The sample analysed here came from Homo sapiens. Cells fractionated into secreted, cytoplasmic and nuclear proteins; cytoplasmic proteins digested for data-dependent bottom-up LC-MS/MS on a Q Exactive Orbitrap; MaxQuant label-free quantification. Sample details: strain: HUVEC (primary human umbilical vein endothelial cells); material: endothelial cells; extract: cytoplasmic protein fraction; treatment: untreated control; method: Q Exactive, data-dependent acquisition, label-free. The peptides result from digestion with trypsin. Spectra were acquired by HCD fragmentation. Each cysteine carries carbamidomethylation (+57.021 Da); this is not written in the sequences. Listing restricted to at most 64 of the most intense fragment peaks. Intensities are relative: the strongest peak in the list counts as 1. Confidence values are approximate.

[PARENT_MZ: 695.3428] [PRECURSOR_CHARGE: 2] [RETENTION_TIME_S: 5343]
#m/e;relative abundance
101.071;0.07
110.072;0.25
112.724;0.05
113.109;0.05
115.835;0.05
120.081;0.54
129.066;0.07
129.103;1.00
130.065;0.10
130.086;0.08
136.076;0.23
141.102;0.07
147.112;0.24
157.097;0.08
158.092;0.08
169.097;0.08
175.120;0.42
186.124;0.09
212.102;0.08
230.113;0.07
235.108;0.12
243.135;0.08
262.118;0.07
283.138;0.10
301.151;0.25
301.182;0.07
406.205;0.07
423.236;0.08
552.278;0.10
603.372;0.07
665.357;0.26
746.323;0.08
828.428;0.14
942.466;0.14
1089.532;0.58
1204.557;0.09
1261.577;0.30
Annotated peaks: [(175.12, "y1"), (423.24, "y3"), (552.28, "y4"), (665.36, "y5"), (828.43, "y6"), (942.47, "y7"), (1089.53, "y8"), (1204.56, "y9"), (1261.58, "y10"), (186.12, "b2"), (301.15, "b3"), (158.09, "y1-NH3"), (406.21, "y3-NH3"), (169.10, "b2-NH3"), (283.14, "b3-H2O"), (243.14, "internal IE"), (262.12, "internal FN"), (120.08, "imm F"), (136.08, "imm Y")]
Best match: KGN(+0.98)FNYIEFTR
Confidence in the match: near certain
Mods: deamidation on N3 | Chemical formula: C64H92N16O19 | Mass error: -1.0 ppm | Explained intensity: 59% | Neutral mass: 1388.671 Da | Order taken from the database: F9-T10